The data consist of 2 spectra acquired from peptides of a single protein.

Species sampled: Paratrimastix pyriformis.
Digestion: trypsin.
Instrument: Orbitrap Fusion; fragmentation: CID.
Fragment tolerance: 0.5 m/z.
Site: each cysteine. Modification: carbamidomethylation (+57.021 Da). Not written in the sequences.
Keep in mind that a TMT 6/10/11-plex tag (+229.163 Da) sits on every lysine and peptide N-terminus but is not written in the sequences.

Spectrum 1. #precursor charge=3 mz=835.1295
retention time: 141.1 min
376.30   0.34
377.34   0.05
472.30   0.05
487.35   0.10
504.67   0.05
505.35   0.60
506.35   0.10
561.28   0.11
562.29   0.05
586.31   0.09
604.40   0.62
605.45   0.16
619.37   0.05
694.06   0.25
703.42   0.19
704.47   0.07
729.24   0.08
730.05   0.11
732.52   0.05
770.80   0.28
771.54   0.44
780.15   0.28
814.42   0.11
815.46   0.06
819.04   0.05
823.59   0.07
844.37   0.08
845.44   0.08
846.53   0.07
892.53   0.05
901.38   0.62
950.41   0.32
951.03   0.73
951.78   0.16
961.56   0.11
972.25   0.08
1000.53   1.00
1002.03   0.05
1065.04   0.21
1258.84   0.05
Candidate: ELFLNDPAQEATLEVVEK 99%
Peaks accounted for: y1 (376.30); y1 iso1 (377.34); b2 (472.30); y2-18 (487.35); y2 (505.35); y2 iso1 (506.35); y3-18 (586.31); y3 (604.40); y3 iso1 (605.45); b3 (619.37); b10^2 (694.06); y4 (703.42); b11^2 (729.24); b4 (732.52); b12^2 (780.15); y5-18 (814.42); b5 (846.53); b14^2 (901.38); b15^2 (950.41); b6 (961.56); b17^2 (1065.04)

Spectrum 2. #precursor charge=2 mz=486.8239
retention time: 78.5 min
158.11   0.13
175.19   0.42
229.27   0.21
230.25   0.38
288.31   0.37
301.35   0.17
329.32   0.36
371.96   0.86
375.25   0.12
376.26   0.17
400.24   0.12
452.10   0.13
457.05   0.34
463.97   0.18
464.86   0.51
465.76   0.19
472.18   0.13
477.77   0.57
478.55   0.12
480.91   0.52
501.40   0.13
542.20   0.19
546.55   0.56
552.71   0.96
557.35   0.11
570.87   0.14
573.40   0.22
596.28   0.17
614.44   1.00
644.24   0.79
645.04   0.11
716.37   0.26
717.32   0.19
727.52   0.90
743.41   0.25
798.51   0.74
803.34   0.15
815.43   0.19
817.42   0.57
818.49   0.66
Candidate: VATLIAR 99%
Peaks accounted for: y1-17 (158.11); y1 (175.19); a1 (301.35); b1 (329.32); b2 (400.24); precursor-18^2 (477.77); b3 (501.40); y5 (573.40); b4 (614.44); b5 (727.52); b6 (798.51)

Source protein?
Nucleolar complex-associated protein 3 (PAPYR_877, A0ABQ8UT17).

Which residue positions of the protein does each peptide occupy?
ELFLNDPAQEATLEVVEK (161-178), VATLIAR (179-185).

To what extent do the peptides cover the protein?
The peptides include 25 of the 791 residues of the protein (3%).